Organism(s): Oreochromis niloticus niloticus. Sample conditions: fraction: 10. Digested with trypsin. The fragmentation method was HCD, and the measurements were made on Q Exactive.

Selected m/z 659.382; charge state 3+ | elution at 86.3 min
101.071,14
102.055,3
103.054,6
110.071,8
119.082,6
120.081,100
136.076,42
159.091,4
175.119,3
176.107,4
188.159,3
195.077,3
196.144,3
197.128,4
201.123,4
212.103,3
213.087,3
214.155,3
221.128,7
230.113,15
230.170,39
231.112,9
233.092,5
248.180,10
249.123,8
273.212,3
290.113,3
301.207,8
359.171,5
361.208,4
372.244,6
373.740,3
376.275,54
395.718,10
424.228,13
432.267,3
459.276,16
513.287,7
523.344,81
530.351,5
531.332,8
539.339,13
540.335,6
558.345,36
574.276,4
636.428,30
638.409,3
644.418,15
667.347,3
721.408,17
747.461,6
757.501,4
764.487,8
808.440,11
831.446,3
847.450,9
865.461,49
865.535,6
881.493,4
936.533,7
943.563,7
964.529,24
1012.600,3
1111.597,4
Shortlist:
- [TMT6plex]-AASVYSGVFTQIFK[TMT6plex] (prob. 0.99)
Formula: C88[13C]8H148N18[15N]2O24 | Calculated monoisotopic mass: 1975.1184 Da | Share of listed intensity explained: 77% | Precursor neutral mass: 1975.124 Da
Ions assigned: 101.071 Imm-Q | 120.081 Imm-F | 136.076 Imm-Y | 212.103 TQ-H2O internal | 221.128 FT-CO internal | 230.113 TQ internal | 230.170 tag ion | 231.112 FT-H2O internal | 249.123 FT internal | 273.212 a1 | 301.207 b1 | 372.244 b2 | 376.275 y1 | 459.276 b3 | 523.344 y2 | 530.351 a4 | 540.335 b4-H2O | 558.345 b4 | 636.428 y3 | 721.408 b5 | 747.461 y4-NH3 | 764.487 y4 | 808.440 b6 | 847.450 b7-H2O | 865.461 b7 | 865.535 y5 | 936.533 a8 | 964.529 b8 | 1012.600 y6 | 1111.597 b9